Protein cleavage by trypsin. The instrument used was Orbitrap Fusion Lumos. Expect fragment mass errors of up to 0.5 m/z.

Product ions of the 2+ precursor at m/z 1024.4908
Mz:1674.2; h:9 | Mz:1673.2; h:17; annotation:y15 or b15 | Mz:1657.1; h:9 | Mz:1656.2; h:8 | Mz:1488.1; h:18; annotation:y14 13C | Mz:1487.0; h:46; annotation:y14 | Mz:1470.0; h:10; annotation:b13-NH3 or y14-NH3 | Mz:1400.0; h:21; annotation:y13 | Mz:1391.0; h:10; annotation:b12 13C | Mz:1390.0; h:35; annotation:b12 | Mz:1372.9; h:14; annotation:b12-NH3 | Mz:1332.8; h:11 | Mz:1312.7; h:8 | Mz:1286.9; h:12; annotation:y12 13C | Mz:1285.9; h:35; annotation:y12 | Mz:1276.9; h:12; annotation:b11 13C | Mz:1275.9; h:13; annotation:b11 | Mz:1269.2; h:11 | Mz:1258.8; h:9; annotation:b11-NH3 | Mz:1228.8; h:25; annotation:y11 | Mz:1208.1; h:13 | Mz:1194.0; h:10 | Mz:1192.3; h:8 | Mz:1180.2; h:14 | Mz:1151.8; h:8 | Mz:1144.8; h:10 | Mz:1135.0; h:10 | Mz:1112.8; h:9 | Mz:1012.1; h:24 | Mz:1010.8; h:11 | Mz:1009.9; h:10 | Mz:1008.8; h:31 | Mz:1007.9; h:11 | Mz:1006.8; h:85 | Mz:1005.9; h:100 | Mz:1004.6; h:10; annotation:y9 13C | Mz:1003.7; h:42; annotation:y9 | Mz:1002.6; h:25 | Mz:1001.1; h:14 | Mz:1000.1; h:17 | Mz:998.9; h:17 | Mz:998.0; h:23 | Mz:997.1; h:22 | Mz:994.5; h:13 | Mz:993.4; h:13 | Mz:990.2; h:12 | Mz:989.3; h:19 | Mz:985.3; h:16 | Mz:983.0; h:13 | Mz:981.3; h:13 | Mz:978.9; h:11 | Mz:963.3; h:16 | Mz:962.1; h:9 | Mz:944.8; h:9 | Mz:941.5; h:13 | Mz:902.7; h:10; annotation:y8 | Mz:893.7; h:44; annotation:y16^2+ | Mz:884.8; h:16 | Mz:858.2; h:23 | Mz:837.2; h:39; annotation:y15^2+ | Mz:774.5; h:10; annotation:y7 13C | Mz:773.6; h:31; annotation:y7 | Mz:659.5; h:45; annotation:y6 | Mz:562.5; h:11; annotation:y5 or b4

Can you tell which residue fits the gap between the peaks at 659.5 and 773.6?
Measured gap 114.1 versus residue mass 114.0: a match to asparagine (N).

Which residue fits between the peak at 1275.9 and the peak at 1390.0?
The peaks are 114.1 apart, matching asparagine (N) with residue mass 114.0.

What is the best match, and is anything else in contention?
1) YVLWSNGPQTENPSVDNK, 99%

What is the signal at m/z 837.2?
m/z 837.2: y15^2+, the last 15 residues (WSNGPQTENPSVDNK), charge 2+.

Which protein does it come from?
etheroleic acid synthase (CYP74J1, D8T6U4), residues 449 to 466.

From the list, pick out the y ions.
y6, y7, y8, y9, y11, y12, y13, y14, y15 and y16.